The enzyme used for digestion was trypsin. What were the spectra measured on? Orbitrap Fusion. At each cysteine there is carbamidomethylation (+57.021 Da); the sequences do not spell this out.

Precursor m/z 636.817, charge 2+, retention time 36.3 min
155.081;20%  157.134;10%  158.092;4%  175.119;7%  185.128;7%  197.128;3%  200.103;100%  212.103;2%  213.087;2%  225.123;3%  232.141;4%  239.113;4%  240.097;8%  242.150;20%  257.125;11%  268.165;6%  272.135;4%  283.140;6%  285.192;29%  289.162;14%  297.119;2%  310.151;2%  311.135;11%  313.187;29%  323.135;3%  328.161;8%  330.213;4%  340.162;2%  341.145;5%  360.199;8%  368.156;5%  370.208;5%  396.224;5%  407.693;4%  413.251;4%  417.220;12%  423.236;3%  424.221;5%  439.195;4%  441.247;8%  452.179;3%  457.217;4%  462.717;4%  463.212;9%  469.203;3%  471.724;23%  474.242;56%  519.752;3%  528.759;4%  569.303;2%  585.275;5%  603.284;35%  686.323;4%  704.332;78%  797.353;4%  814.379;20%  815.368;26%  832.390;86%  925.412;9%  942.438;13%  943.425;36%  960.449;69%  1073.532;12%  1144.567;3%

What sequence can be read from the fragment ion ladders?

The precursor has m/z 636.817 and charge 2+, which gives a neutral mass of 1271.619 Da.

y series, reading in from the C-terminus, initial value water plus a proton (19.018):
y1 175.119: +156.101 = R
y2 232.141: +57.022 = G
y3 289.162: +57.021 = G
y4 360.199: +71.037 = A
y5 417.220: +57.021 = G
y6 474.242: +57.022 = G
y7 603.284: +129.042 = E
y8 704.332: +101.048 = T
y9 832.390: +128.058 = Q
y10 960.449: +128.059 = Q
y11 1073.532: +113.083 = L/I
y12 1144.567: +71.035 = A
From: last y ion; to: whole peptide (MH+); difference: 128.06 = a gap (could be Q, or A + G, in either order)

b series, read from the N-terminus, starting from a proton (1.007):
b 200.103: +199.096 = a gap (could be A + Q, in either order)
b 313.187: +113.084 = L/I
b 441.247: +128.060 = Q
b 569.303: +128.056 = Q

Partial sequence: (128.06 Da)ALQQTEGGAGGR. L is written for L/I.

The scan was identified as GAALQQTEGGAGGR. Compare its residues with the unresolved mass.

GA accounts for the 128.06 gap (calc. 128.059).
Its calculated mass is 1271.622 Da, and the precursor gives 1271.619.

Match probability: 99%
What each peak is:
- int. AL-CO, 157.13
- y1-NH3, 158.09
- y1, 175.12
- int. AL, 185.13
- b3, 200.10
- y2, 232.14
- int. LQ, 242.15
- int. QQ, 257.13
- y3-NH3, 272.14
- a4, 285.19
- y3, 289.16
- b4, 313.19
- y4, 360.20
- int. LQQ, 370.21
- y9-H2O^2+, 407.69
- a5, 413.25
- y5, 417.22
- b5-H2O, 423.24
- b5-NH3, 424.22
- b5, 441.25
- y6-NH3, 457.22
- y10-H2O^2+, 471.72
- y6, 474.24
- y11-NH3^2+, 528.76
- b6, 569.30
- y7-H2O, 585.28
- y7, 603.28
- y8-H2O, 686.32
- y8, 704.33
- y9-H2O, 814.38
- y9-NH3, 815.37
- y9, 832.39
- y10-H2O, 942.44
- y10-NH3, 943.43
- y10, 960.45
- y11, 1073.53
- y12, 1144.57